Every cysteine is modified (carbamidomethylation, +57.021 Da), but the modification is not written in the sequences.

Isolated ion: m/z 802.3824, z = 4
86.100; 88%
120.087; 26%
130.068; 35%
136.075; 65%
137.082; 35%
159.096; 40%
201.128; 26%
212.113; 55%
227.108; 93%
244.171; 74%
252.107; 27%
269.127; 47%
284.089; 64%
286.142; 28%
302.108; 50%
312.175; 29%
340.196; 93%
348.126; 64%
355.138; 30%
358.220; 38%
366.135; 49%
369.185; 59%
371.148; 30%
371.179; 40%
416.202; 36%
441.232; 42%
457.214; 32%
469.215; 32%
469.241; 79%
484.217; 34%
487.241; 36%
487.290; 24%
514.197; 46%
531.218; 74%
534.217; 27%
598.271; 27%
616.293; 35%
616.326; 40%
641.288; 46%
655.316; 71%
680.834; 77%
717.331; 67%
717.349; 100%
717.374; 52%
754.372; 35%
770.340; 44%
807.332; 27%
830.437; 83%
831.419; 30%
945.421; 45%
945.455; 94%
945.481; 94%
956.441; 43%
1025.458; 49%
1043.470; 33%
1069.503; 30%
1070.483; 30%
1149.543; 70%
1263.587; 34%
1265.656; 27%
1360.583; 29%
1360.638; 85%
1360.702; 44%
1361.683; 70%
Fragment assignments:
244.171  y2 +PK
616.293  y5 +EEN
717.349  y6 +T
830.437  y7 +L
945.455  y8 +D
1149.543  y10 +GF
1263.587  y11 +N
1360.638  y12 +P
680.834  y12²⁺
641.288  b6
754.372  b7 +I
1069.503  b9 +EW
469.241  y4-H2O
598.271  y5-H2O
284.089  b3-H2O
269.127  int. PNG
286.142  int. GDI
366.135  int. DSY
655.316  int. PEIEW
86.100  L/I immonium
136.075  Y immonium
159.096  W immonium
Call: EGDIPEIEWWDSYIIPNGFDLTEENPK (very likely)
Molecular formula: C147H208N32O49 | Share of listed intensity explained: 42% | Bond coverage: 11 of 26 | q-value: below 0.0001 | Species: Homo sapiens | Precursor neutral mass: 3205.500 Da | Order taken from the database: E1-E6, E8-W9, W10-I15, G18-F19, E23-N25, P26-K27

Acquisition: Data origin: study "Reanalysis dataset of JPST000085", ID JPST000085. Sample from Homo sapiens. Sample conditions: strain: 585A1 induced pluripotent stem cell line; material: cells. The protease used was trypsin. Mass spectrometer: TripleTOF 5600.